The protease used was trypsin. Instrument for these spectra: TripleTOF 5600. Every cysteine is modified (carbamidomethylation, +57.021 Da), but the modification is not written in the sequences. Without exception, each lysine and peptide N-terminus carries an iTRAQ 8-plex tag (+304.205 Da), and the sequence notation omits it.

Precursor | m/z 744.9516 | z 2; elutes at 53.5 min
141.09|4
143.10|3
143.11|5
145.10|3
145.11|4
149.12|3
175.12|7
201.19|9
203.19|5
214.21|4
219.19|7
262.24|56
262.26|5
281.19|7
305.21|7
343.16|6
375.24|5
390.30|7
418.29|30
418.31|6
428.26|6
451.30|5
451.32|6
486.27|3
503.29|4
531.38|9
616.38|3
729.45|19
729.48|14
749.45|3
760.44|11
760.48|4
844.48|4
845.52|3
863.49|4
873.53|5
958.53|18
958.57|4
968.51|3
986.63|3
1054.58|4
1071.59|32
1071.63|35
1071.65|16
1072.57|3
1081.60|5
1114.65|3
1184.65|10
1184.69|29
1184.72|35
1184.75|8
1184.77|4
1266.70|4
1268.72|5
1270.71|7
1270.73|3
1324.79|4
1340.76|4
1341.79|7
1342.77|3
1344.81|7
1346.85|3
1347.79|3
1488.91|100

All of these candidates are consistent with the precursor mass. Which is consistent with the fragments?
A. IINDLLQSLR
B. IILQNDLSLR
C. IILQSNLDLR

A
b and y ions that find a matching peak: 13 for A, 6 for B and 5 for C.

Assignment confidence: high, 99%
Interpreted peaks: y1 175.12 | tag ion 305.21 | IND internal 343.16 | y3 375.24 | a1 390.30 | b1 418.29 | y4-NH3 486.27 | y4 503.29 | b2 531.38 | y5 616.38 | y6 729.45 | b4 760.44 | y7 844.48 | b5 873.53 | y8 958.53 | b6 986.63 | y9-NH3 1054.58 | y9 1071.63 | b8-NH3 1184.69 | precursor 1488.91